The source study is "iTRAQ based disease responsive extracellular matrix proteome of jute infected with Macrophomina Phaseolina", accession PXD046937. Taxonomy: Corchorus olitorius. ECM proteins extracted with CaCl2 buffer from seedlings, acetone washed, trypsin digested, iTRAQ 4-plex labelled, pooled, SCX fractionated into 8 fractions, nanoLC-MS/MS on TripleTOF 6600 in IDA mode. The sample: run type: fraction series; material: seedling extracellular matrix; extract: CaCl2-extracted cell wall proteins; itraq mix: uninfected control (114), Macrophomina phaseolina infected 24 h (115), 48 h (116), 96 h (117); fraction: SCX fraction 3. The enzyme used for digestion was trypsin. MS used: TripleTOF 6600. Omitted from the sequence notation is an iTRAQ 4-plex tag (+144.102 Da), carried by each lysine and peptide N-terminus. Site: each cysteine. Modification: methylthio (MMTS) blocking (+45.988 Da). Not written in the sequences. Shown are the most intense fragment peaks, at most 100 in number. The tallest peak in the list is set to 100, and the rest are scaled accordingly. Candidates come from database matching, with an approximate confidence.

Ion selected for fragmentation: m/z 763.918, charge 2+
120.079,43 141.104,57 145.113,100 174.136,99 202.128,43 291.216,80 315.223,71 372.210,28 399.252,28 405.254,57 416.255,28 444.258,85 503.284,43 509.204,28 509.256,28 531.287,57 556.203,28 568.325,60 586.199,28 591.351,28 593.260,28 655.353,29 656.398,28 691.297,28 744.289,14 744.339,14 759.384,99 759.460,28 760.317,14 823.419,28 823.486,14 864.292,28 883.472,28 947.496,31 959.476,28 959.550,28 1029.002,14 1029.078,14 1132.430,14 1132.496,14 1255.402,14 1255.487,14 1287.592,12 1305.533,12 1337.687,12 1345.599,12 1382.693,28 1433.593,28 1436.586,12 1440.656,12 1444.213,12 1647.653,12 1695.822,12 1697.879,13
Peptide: GIESLDLSYNK
Match probability: 0.99
Could also be: none close
Modified residues: only the fixed ones
Elemental formula: C62[13C]6H111N15[15N]2O22
Bond coverage: 8 of 10
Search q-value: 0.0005
Protein: Leucine-rich repeat-containing N-terminal plant-type domain-containing protein (COLO4_30249, A0A1R3H9S0)
Protein positions: 322-332
Observed mass: 1525.821 Da
Residues whose order the peaks leave open: I2-E3, D6-L7
Matched peaks:
174.14  a(1)+
202.13  b(1)+
291.22  y(1)+
405.25  y(2)+
416.26  a(3)+
444.26  b(3)+
531.29  b(4)+
568.33  y(3)+
655.35  y(4)+
883.47  y(6)+